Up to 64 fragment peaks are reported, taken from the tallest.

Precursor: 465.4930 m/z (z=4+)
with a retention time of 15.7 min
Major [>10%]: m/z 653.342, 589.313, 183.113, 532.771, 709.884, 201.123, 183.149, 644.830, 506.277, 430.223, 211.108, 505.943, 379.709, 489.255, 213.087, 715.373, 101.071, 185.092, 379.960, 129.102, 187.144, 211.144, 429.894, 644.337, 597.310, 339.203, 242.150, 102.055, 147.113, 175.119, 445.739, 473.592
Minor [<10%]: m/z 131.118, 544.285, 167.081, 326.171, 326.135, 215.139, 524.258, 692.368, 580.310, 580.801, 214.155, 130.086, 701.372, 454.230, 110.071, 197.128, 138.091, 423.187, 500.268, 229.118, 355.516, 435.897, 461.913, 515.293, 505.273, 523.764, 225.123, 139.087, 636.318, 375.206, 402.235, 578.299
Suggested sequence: EVDPLQISSHRPHTSR
Match confidence: 99%
Runners-up: none found
Intensity explained: 74% | Source protein: Proteasome inhibitor PI31 subunit (Psmf1, Q8BHL8) | Measured neutral mass: 1857.943 Da | Residues the ladder does not order: E1-V2, H10-R11, P12-S15
Fragment matches: imm. Q = 101.071, a1 = 102.055, imm. H = 110.071, y1 = 175.119, int(PL-28) = 183.149, int(DP-28) = 185.092, a2 = 201.123, b2-18 = 211.108, int(PL) = 211.144, int(DP) = 213.087, int(LQ-28) = 214.155, b2 = 229.118, int(LQ) = 242.150, b3-18 = 326.135, int(DPL) = 326.171, int(PLQ) = 339.203, y9(3+) = 355.516, y13(4+) = 379.709, y13(4+) isotope = 379.960, b4-18 = 423.187, y11(3+) = 435.897, y7(2+) = 445.739, int(DPLQ) = 454.230, y12(3+) = 473.592, y8(2+) = 489.255, y13(3+) = 505.943, y13(3+) isotope = 506.277, y9-18(2+) = 523.764, y9-17(2+) = 524.258, y9(2+) = 532.771, y14(3+) = 544.285, y10-18(2+) = 580.310, y10-17(2+) = 580.801, y10(2+) = 589.313, y5 = 597.310, y11-18(2+) = 644.337, y11-17(2+) = 644.830, y11(2+) = 653.342, y12-17(2+) = 701.372, y12(2+) = 709.884

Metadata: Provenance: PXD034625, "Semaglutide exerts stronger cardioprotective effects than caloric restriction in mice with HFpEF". The sample is from Mus musculus. Sample details: material: blood plasma. Proteolysis: trypsin. The experiment used HCD for fragmentation.